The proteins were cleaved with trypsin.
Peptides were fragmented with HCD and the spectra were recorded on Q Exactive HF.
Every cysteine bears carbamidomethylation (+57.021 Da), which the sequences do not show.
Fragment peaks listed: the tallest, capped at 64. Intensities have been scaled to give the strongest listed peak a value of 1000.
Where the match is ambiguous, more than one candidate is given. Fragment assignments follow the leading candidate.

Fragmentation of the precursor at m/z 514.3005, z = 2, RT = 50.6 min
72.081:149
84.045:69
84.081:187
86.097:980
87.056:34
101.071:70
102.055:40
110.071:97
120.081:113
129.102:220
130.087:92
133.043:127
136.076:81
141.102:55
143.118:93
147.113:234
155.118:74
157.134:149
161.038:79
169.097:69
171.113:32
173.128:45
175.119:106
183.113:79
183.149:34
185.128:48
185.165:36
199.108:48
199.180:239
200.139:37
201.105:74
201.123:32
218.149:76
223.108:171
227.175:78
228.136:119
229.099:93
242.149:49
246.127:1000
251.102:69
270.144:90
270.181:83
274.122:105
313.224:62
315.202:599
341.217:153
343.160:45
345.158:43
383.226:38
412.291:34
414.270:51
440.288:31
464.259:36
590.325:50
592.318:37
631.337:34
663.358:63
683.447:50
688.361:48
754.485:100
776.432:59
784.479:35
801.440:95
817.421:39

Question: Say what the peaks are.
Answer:
m/z 246.127: a2
m/z 86.097: L/I immonium
m/z 315.202: y3
m/z 147.113: y1
m/z 129.102: y1-H2O
m/z 84.081: K-NH3 immonium
m/z 341.217: int IAGV
m/z 157.134: int IA-CO
m/z 72.081: V immonium
m/z 133.043: a1
m/z 228.136: int AGV
m/z 274.122: b2
m/z 754.485: y8
m/z 130.087: y1-NH3
m/z 270.181: int GVL
m/z 218.149: y2
m/z 169.097: int PA
m/z 141.102: int PA-CO
m/z 414.270: y4
m/z 683.447: y7
m/z 242.149: int IAG
m/z 185.128: int IA
m/z 345.158: b3
m/z 200.139: y2-H2O
m/z 201.123: y2-NH3

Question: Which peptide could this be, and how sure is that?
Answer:
1. CIAGVLVPAK (prob. 99%)

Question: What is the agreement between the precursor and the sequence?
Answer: Error -3.1 ppm vs. calculated m/z 514.3021.